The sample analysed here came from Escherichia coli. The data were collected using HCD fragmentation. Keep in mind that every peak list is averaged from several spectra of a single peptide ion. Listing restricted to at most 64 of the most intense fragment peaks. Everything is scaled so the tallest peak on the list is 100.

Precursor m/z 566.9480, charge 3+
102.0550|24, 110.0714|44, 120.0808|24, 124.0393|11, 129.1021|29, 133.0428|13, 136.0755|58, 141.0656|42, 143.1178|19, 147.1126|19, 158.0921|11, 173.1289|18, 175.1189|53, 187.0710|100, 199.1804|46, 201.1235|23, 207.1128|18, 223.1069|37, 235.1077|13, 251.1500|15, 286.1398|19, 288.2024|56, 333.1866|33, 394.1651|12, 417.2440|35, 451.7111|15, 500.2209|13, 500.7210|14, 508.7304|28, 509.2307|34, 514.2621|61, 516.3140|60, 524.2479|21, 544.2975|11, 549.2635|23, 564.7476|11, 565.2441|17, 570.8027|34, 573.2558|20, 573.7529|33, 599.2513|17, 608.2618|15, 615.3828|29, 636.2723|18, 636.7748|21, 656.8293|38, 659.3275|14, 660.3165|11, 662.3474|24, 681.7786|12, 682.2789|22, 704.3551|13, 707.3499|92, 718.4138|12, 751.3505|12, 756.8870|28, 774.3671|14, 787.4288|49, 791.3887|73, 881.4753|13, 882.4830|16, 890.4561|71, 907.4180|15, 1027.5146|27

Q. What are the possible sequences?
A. GEVTGDIHVEITDASR (99%)

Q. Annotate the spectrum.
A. imm E 102.0550; imm H 110.0714; y1-NH3 158.0921; internal VT-CO 173.1289; y1 175.1189; b2 187.0710; internal VT 201.1235; internal IH 251.1500; b3 286.1398; y3 333.1866; y9 2+ 514.2621; y5 549.2635; y10 2+ 570.8027; y12 2+ 656.8293; y6 662.3474; y13 2+ 707.3499; y14 2+ 756.8870; y7-NH3 774.3671; y7 791.3887; y8 890.4561; y9 1027.5146

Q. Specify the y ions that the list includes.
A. y1, y3, y5, y6, y7, y8, y9, y10, y12, y13 and y14.

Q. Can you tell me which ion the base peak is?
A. You are looking at b2 at m/z 187.0710, which corresponds to the first 2 residues (GE), charge 1+.